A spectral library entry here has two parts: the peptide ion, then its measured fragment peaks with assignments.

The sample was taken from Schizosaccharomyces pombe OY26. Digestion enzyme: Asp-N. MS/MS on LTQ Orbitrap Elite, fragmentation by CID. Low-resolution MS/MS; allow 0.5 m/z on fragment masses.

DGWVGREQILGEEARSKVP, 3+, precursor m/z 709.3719
[671.28,100]
[1006.43,98] <y18++ or b18++>
[665.26,45]
[957.17,43]
[661.99,35] <b12-H2O++>
[847.84,34]
[956.40,34] <b17++>
[997.34,22]
[843.03,16]
[677.20,12]
[834.54,12]
[992.24,11]
[674.16,10]
[778.65,10]
[948.71,10]
[857.30,10]
[758.33,10]
[777.55,9]
[827.10,9]
[792.89,9]
[928.37,9] <b8>
[786.16,8] <y7>
[680.55,8]
[788.75,8]
[626.41,8]
[673.14,8]
[656.02,7]
[1041.57,7] <b9>
[972.57,7] <y9>
[664.18,7]
[751.23,7]
[817.40,7]
[627.37,7]
[929.52,7]
[809.13,7]
[811.66,6]
[852.20,6]
[884.79,6]
[835.37,6]
[659.82,6]
[849.63,6]
[1005.62,6]
[768.00,6]
[819.23,6]
[825.60,6]
[836.53,6]
[892.53,6]
[645.34,6]
[787.19,6]
[806.12,6]
[765.11,5]
[847.09,5]
[839.59,5]
[774.20,5]
[1048.42,5]
[485.66,5]
[507.30,5]
[901.28,5]
[676.19,5]
[521.86,5]
[824.55,5]
[755.56,5]
[821.42,5]
[858.69,5]
Posterior probability: 99%

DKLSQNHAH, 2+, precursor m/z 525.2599
[693.20,100] <y6>
[467.62,88] <y8++>
[806.36,85] <y7>
[894.34,53] <b8>
[430.97,50]
[451.41,48]
[456.98,48]
[488.73,44]
[226.00,43] <b2-H2O>
[357.11,42] <b3>
[498.54,42]
[459.06,38]
[339.23,36] <b3-H2O>
[411.07,36]
[807.33,36] <y7 isotope>
[694.35,35] <y6 isotope>
[475.82,34]
[481.08,31]
[484.78,30]
[432.91,30]
[495.19,29]
[412.96,29]
[489.63,28]
[493.27,28]
[449.01,28]
[244.18,26] <b2>
[478.26,25] <y4>
[466.55,23]
[895.40,23] <b8 isotope>
[494.38,23]
[877.40,22] <b8-NH3>
[476.79,22]
[479.04,22]
[486.77,22]
[482.42,21]
[490.96,21]
[779.37,21]
[403.60,20]
[437.10,20]
[468.61,20]
[209.14,19]
[430.14,19]
[434.88,19]
[460.16,19]
[447.83,19]
[394.99,18]
[675.31,18]
[472.79,18]
[155.92,17] <y1>
[227.13,17]
[676.44,17]
[322.23,17]
[538.24,17]
[465.46,16]
[413.94,16]
[823.42,16] <b7>
[445.80,16]
[428.92,16]
[471.10,16]
[497.28,16]
[411.98,16]
[499.71,15]
[454.60,15]
[460.92,15]
Posterior probability: 99%